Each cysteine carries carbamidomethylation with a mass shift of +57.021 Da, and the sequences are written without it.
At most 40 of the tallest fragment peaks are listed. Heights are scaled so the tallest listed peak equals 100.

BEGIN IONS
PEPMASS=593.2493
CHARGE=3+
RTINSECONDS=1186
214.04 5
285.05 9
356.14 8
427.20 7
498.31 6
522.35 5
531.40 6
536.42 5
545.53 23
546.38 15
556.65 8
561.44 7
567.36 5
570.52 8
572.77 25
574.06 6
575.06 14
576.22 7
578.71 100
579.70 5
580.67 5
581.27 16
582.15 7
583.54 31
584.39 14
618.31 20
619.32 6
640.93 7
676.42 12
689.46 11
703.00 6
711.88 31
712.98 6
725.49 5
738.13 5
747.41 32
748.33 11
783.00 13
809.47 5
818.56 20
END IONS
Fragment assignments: {"214.04": "b3", "285.05": "b4", "356.14": "b5", "427.20": "b6", "498.31": "b7", "545.53": "b13^2", "556.65": "y12^2", "580.67": "b14^2", "618.31": "y6", "619.32": "y6 13C", "640.93": "y13^2", "676.42": "y14^2", "689.46": "y7", "711.88": "y15^2", "747.41": "y16^2", "783.00": "y17^2", "818.56": "y18^2"}
Candidate sequences: {"AAAAAAADPGPGDAPTSASR plus an iron(III) ion in place of three protons (+52.911 Da), site not determined": "40%"}

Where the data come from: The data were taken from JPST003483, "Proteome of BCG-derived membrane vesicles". Sample source (organism): Mycobacterium tuberculosis variant bovis BCG. The sample: strain: BCG; material: membrane vesicles; extract: SDS-PAGE in-gel tryptic digest. Proteolysis: trypsin. Run on LTQ Orbitrap Velos Pro. Fragment masses are of low resolution, good to about 0.5 m/z.